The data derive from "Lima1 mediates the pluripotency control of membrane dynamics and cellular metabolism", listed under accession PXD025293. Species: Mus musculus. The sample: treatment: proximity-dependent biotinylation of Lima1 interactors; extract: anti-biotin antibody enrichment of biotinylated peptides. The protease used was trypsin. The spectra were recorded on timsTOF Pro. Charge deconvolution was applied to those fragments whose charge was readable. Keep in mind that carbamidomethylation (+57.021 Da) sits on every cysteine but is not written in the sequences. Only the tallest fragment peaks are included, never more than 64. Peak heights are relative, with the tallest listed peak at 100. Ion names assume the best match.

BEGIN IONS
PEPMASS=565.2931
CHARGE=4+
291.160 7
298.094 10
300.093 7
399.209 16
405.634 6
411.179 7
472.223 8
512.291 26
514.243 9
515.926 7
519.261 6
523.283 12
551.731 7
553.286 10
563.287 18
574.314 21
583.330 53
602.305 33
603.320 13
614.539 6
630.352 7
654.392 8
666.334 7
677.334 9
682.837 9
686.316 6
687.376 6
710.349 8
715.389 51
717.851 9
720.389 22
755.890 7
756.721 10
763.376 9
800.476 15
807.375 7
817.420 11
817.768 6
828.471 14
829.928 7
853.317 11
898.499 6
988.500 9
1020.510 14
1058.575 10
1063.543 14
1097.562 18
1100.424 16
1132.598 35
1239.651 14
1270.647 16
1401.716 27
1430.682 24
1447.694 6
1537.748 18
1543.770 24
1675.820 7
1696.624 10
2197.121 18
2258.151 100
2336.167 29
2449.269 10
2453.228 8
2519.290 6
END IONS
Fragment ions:
- y3 +HSR, 399.209
- y4 +L, 512.291
- y5 +A, 583.330
- y6 +H, 720.389
- y8 +YH, 1020.510
- y10 +HI, 1270.647
- y11 +C, 1430.682
- y12 +L, 1543.770
- b5, 602.305
- b6 +I, 715.389
- b7 +L, 828.471
- b8 +C, 988.500
- b9 2+ +H, 563.287
- b11 +IY, 1401.716
- b13 +HH, 1675.820
- b16 3+ +ALH, 666.334
- y12-H2O 2+, 763.376
- b4-NH3, 514.243
- a5, 574.314
- a7, 800.476
- parent, 2258.151
- int LCH, 411.179
Proposed peptides:
  IRTCAILCHIYHHALHSR [firm]
Modified residues: only the fixed ones; Theoretical neutral mass: 2257.1473 Da; Bond coverage: 12 of 17; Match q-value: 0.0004; Organism: Mus musculus; Precursor neutral mass: 2257.143 Da